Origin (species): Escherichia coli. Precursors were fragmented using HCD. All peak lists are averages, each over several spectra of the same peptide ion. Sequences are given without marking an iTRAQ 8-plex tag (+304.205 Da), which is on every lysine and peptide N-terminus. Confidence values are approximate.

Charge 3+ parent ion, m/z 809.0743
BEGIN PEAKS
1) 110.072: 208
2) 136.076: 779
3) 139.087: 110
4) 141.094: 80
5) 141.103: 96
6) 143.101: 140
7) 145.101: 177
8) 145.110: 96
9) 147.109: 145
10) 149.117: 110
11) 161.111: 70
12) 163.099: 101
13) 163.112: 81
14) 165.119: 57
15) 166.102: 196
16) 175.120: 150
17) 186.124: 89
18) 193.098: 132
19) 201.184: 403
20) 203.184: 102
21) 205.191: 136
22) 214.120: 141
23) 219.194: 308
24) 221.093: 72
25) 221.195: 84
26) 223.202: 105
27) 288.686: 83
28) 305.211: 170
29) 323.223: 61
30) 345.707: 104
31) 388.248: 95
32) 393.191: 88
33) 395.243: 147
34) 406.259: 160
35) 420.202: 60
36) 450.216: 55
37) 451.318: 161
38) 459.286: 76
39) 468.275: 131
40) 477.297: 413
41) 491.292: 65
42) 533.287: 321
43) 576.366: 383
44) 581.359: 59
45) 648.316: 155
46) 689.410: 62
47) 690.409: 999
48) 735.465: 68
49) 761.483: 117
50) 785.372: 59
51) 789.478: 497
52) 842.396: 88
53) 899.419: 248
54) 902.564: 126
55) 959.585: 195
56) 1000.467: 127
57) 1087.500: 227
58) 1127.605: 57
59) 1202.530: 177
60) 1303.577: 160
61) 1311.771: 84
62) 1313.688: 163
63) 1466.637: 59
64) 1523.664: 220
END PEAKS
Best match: TAVNVIGYTDSTGGHDLNMR
Confidence: almost certain, 99%
Other possibilities: none
Modified residues: only the fixed ones
Formula: C95[13C]7H165N30[15N]O35S
Monoisotopic mass: 2424.2010 Da
Intensity explained: 63%
Bond coverage: 18 of 19
Taxon: Escherichia coli
Fragment assignments:
BEGIN PEAKS
1) 110.072: 208 "imm. H"
2) 136.076: 779 "imm. Y"
3) 139.087: 110 "none"
4) 141.094: 80 "none"
5) 141.103: 96 "none"
6) 143.101: 140 "none"
7) 145.101: 177 "none"
8) 145.110: 96 "none"
9) 147.109: 145 "none"
10) 149.117: 110 "none"
11) 161.111: 70 "none"
12) 163.099: 101 "none"
13) 163.112: 81 "none"
14) 165.119: 57 "none"
15) 166.102: 196 "none"
16) 175.120: 150 "y1"
17) 186.124: 89 "VN-CO internal"
18) 193.098: 132 "GY-CO internal"
19) 201.184: 403 "none"
20) 203.184: 102 "none"
21) 205.191: 136 "none"
22) 214.120: 141 "VN internal"
23) 219.194: 308 "none"
24) 221.093: 72 "GY internal"
25) 221.195: 84 "none"
26) 223.202: 105 "none"
27) 288.686: 83 "none"
28) 305.211: 170 "cleaved tag"
29) 323.223: 61 "none"
30) 345.707: 104 "none"
31) 388.248: 95 "none"
32) 393.191: 88 "y6++"
33) 395.243: 147 "none"
34) 406.259: 160 "b1"
35) 420.202: 60 "y3"
36) 450.216: 55 "y8++"
37) 451.318: 161 "none"
38) 459.286: 76 "b2-H2O"
39) 468.275: 131 "none"
40) 477.297: 413 "b2"
41) 491.292: 65 "none"
42) 533.287: 321 "y4"
43) 576.366: 383 "b3"
44) 581.359: 59 "none"
45) 648.316: 155 "y5"
46) 689.410: 62 "none"
47) 690.409: 999 "b4"
48) 735.465: 68 "none"
49) 761.483: 117 "a5"
50) 785.372: 59 "y6"
51) 789.478: 497 "b5"
52) 842.396: 88 "y7"
53) 899.419: 248 "y8"
54) 902.564: 126 "b6"
55) 959.585: 195 "b7"
56) 1000.467: 127 "y9"
57) 1087.500: 227 "y10"
58) 1127.605: 57 "none"
59) 1202.530: 177 "y11"
60) 1303.577: 160 "y12"
61) 1311.771: 84 "none"
62) 1313.688: 163 "none"
63) 1466.637: 59 "y13"
64) 1523.664: 220 "y14"
END PEAKS